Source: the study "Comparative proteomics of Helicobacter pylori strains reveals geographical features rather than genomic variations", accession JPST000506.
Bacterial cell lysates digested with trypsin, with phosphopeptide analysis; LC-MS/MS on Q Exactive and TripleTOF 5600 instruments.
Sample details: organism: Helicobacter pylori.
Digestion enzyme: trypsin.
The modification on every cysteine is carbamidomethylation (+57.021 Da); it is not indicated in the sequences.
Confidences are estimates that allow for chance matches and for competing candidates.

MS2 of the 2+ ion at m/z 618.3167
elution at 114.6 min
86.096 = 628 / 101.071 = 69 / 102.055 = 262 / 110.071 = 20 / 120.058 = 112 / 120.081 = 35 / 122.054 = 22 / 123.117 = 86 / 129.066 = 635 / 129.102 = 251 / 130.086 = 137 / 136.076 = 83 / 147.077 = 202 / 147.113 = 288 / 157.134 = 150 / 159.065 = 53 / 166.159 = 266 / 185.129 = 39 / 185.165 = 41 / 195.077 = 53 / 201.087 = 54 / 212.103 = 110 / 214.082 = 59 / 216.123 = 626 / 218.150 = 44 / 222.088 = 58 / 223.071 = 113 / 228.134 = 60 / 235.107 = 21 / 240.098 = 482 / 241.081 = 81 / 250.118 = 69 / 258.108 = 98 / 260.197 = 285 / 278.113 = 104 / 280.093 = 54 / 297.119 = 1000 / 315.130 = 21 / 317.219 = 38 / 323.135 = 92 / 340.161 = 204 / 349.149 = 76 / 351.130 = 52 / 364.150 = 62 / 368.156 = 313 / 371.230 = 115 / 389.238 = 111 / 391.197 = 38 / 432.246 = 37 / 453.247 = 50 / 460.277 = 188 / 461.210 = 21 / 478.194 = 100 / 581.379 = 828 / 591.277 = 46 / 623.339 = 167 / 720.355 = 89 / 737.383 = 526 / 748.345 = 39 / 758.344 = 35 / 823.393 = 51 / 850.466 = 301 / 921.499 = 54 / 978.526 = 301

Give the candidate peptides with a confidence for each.
  EQGAINYAELK (0.99)

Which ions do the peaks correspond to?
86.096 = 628 imm. L/I / 101.071 = 69 imm. Q / 102.055 = 262 a1 / 110.071 = 20 ? / 120.058 = 112 ? / 120.081 = 35 ? / 122.054 = 22 ? / 123.117 = 86 ? / 129.066 = 635 int GA / 129.102 = 251 y1-18 / 130.086 = 137 y1-17 / 136.076 = 83 imm. Y / 147.077 = 202 ? / 147.113 = 288 y1 / 157.134 = 150 int AI-28 / 159.065 = 53 ? / 166.159 = 266 ? / 185.129 = 39 int AI / 185.165 = 41 ? / 195.077 = 53 ? / 201.087 = 54 int AE / 212.103 = 110 ? / 214.082 = 59 ? / 216.123 = 626 ? / 218.150 = 44 ? / 222.088 = 58 ? / 223.071 = 113 ? / 228.134 = 60 int IN / 235.107 = 21 int YA / 240.098 = 482 b2-18 / 241.081 = 81 b2-17 / 250.118 = 69 int NY-28 / 258.108 = 98 b2 / 260.197 = 285 y2 / 278.113 = 104 int NY / 280.093 = 54 ? / 297.119 = 1000 b3-18 / 315.130 = 21 b3 / 317.219 = 38 ? / 323.135 = 92 ? / 340.161 = 204 ? / 349.149 = 76 int NYA / 351.130 = 52 ? / 364.150 = 62 int YAE / 368.156 = 313 b4-18 / 371.230 = 115 y3-18 / 389.238 = 111 y3 / 391.197 = 38 int INY / 432.246 = 37 ? / 453.247 = 50 ? / 460.277 = 188 y4 / 461.210 = 21 ? / 478.194 = 100 int NYAE / 581.379 = 828 ? / 591.277 = 46 ? / 623.339 = 167 y5 / 720.355 = 89 y6-17 / 737.383 = 526 y6 / 748.345 = 39 ? / 758.344 = 35 b7-18 / 823.393 = 51 ? / 850.466 = 301 y7 / 921.499 = 54 y8 / 978.526 = 301 y9

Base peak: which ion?
m/z 297.119 is labelled b3-18, which refers to the first 3 residues (EQG), charge 1+ after loss of water.

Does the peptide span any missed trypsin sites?
It has none.